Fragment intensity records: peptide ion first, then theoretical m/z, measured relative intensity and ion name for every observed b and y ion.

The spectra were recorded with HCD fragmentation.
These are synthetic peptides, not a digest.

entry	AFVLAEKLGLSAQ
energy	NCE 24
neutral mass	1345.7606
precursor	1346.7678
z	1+
#m/z | int | annotation
1200.699 | 77 | b12
1129.662 | 46 | b11
1042.630 | 100 | b10
1029.594 | 5 | y10
929.545 | 35 | b9
916.510 | 10 | y9
872.524 | 83 | b8
845.473 | 8 | y8
759.440 | 14 | b7
716.430 | 24 | y7
631.345 | 27 | b6
502.302 | 10 | b5
431.265 | 7 | b4
//

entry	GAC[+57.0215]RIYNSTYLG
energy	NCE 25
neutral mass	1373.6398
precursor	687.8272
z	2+
#m/z | int | annotation
1186.531 | 100 | b10
1023.468 | 57 | b9
922.420 | 11 | b8
835.388 | 21 | b7
721.345 | 19 | b6
659.316 | 30 | y11^2+
650.311 | 11 | b11^2+
593.769 | 9 | b10^2+
512.237 | 11 | b9^2+
352.187 | 10 | y3
189.123 | 40 | y2
//

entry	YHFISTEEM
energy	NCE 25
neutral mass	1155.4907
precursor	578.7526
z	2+
#m/z | int | annotation
1007.447 | 100 | b8
878.404 | 74 | b7
749.362 | 18 | b6
648.314 | 16 | b5
596.223 | 3 | y5
561.282 | 35 | b4
509.191 | 2 | y4
504.227 | 4 | b8^2+
448.198 | 28 | b3
439.706 | 4 | b7^2+
408.144 | 4 | y3
301.130 | 16 | b2
279.101 | 24 | y2
150.058 | 94 | y1
//

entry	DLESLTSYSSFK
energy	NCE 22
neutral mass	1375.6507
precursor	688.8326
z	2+
#m/z | int | annotation
1148.547 | 36 | y10
1083.484 | 1 | b10
1019.504 | 73 | y9
996.452 | 5 | b9
932.472 | 30 | y8
909.420 | 2 | b8
819.388 | 100 | y7
746.357 | 2 | b7
718.341 | 42 | y6
659.325 | 13 | b6
631.319 | 23 | y11^2+
631.309 | 23 | y5
574.777 | 16 | y10^2+
558.277 | 14 | b5
468.245 | 15 | y4
445.193 | 22 | b4
381.213 | 27 | y3
358.161 | 39 | b3
294.181 | 9 | y2
229.118 | 64 | b2
147.113 | 7 | y1
//

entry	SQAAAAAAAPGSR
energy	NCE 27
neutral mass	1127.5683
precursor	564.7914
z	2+
#m/z | int | annotation
913.485 | 75 | y11
842.448 | 55 | y10
771.411 | 80 | y9
713.358 | 7 | b9
700.374 | 100 | y8
642.321 | 12 | b8
629.337 | 87 | y7
571.283 | 15 | b7
558.299 | 62 | y6
521.275 | 1 | y12^2+
500.246 | 18 | b6
487.262 | 43 | y5
457.246 | 1 | y11^2+
429.209 | 27 | b5
416.225 | 48 | y4
386.209 | 1 | y9^2+
358.172 | 32 | b4
350.690 | 1 | y8^2+
319.172 | 1 | y3
287.135 | 59 | b3
216.098 | 68 | b2
//

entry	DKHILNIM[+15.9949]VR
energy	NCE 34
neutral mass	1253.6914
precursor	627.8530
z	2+
#m/z | int | annotation
1080.587 | 4 | b9
1011.577 | 9 | y8
874.518 | 47 | y7
834.483 | 2 | b7
761.434 | 79 | y6
721.399 | 2 | b6
648.350 | 26 | y5
607.356 | 8 | b5
570.340 | 49 | y9^2+
534.307 | 8 | y4
506.292 | 100 | y8^2+
494.272 | 28 | b4
421.223 | 5 | y3
381.188 | 27 | b3
274.187 | 5 | y2
244.129 | 14 | b2
175.119 | 61 | y1
//

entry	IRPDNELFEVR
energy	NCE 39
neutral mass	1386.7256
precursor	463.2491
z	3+
#m/z | int | annotation
1021.495 | 1 | y8
838.442 | 4 | b7
792.425 | 2 | y6
725.358 | 58 | b6
663.382 | 20 | y5
596.315 | 52 | b5
550.298 | 100 | y4
482.272 | 50 | b4
403.230 | 35 | y3
367.245 | 1 | b3
363.182 | 3 | b6^2+
298.661 | 2 | b5^2+
275.653 | 2 | y4^2+
274.187 | 80 | y2
270.192 | 24 | b2
241.640 | 1 | b4^2+
175.119 | 39 | y1
//

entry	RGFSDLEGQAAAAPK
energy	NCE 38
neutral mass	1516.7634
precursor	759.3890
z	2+
#m/z | int | annotation
1274.612 | 20 | b13
1203.575 | 18 | b12
1132.538 | 9 | b11
1061.501 | 11 | b10
990.464 | 21 | b9
862.405 | 8 | b8
805.384 | 44 | b7
676.341 | 21 | b6
563.257 | 32 | b5
531.254 | 26 | b10^2+
495.736 | 19 | b9^2+
457.277 | 3 | y5
448.230 | 2 | b4
431.706 | 7 | b8^2+
403.196 | 13 | b7^2+
386.240 | 3 | y4
315.203 | 14 | y3
244.166 | 100 | y2
147.113 | 31 | y1
//

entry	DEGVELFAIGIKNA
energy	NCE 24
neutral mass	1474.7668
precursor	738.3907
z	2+
#m/z | int | annotation
1272.683 | 3 | b12
1231.704 | 15 | y12
1174.683 | 4 | y11
1144.589 | 18 | b11
1075.615 | 65 | y10
1031.504 | 16 | b10
974.483 | 27 | b9
946.572 | 27 | y9
861.399 | 30 | b8
833.488 | 47 | y8
790.362 | 17 | b7
693.867 | 9 | b13^2+
686.420 | 41 | y7
680.877 | 2 | y13^2+
643.293 | 28 | b6
636.845 | 3 | b12^2+
615.382 | 38 | y6
587.845 | 2 | y11^2+
538.311 | 1 | y10^2+
530.209 | 26 | b5
502.298 | 100 | y5
445.277 | 13 | y4
401.167 | 50 | b4
332.193 | 91 | y3
302.098 | 74 | b3
245.077 | 40 | b2
204.098 | 34 | y2
//

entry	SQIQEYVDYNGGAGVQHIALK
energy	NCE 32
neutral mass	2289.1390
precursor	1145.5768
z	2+
#m/z | int | annotation
1704.870 | 4 | y16
1541.807 | 9 | y15
1442.739 | 17 | y14
1327.712 | 11 | y13
1164.648 | 12 | y12
1050.605 | 29 | y11
993.584 | 6 | y10
963.442 | 4 | b8
865.525 | 12 | y8
749.346 | 14 | b6
709.436 | 12 | y6
586.283 | 20 | b5
581.377 | 17 | y5
457.241 | 9 | b4
444.318 | 10 | y4
331.234 | 26 | y3
329.182 | 22 | b3
260.197 | 7 | y2
216.098 | 100 | b2
147.113 | 7 | y1
//

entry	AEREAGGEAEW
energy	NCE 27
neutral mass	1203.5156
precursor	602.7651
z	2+
#m/z | int | annotation
1004.443 | 1 | y9
1000.433 | 100 | b10
871.390 | 45 | b9
848.342 | 1 | y8
800.353 | 34 | b8
671.311 | 6 | b7
648.262 | 1 | y6
614.289 | 3 | b6
557.268 | 6 | b5
502.725 | 1 | y9^2+
500.720 | 6 | b10^2+
486.231 | 2 | b4
436.199 | 9 | b9^2+
405.177 | 2 | y3
400.680 | 8 | b8^2+
357.188 | 2 | b3
336.159 | 1 | b7^2+
334.140 | 5 | y2
205.097 | 48 | y1
201.087 | 8 | b2
//